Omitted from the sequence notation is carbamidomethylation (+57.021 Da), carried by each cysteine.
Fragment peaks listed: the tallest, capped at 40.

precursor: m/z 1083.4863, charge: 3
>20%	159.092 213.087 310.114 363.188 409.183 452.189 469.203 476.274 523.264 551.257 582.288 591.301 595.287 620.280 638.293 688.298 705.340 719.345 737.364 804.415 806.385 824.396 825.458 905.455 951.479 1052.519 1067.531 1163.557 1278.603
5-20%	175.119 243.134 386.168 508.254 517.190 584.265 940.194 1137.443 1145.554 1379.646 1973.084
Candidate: (carb)-VGHDVSVSVETQGDDWDTDPDFVNDISEK
Assignment confidence: strong
Modifications: carbamylation on the N-terminus | Calculated monoisotopic mass: 3247.4065 Da | Explained intensity: 78% | Cleavages seen: 15 of 28 | Protein: Hematopoietic lineage cell-specific protein (HCLS1, P14317)
Fragment ions: 363.188 [y3 +SEK] | 476.274 [y4 +I] | 591.301 [y5 +D] | 705.340 [y6 +N] | 804.415 [y7 +V] | 951.479 [y8 +F] | 1163.557 [y10 +PD] | 582.288 [y10(2+)] | 1278.603 [y11 +D] | 1379.646 [y12 +T] | 452.189 [b4] | 551.257 [b5 +V] | 638.293 [b6 +S] | 737.364 [b7 +V] | 824.396 [b8 +S] | 1052.519 [b10 +VE] | 1145.554 [y10-H2O] | 620.280 [b6-H2O] | 719.345 [b7-H2O] | 806.385 [b8-H2O] | 905.455 [b9-H2O] | 523.264 [a5] | 213.087 [int DP] | 310.114 [int GHD] | 409.183 [int GHDV] | 688.298 [int PDFVND] | 159.092 [imm(W)]

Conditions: Sample from Homo sapiens. Sample details: clinical group: histologically normal; time: adult; material: monocytes; extract: basic reversed-phase peptide fractionation; method: basic reversed-phase fractionation, LTQ Orbitrap Elite; fraction: 24. Fragmentation was carried out by HCD.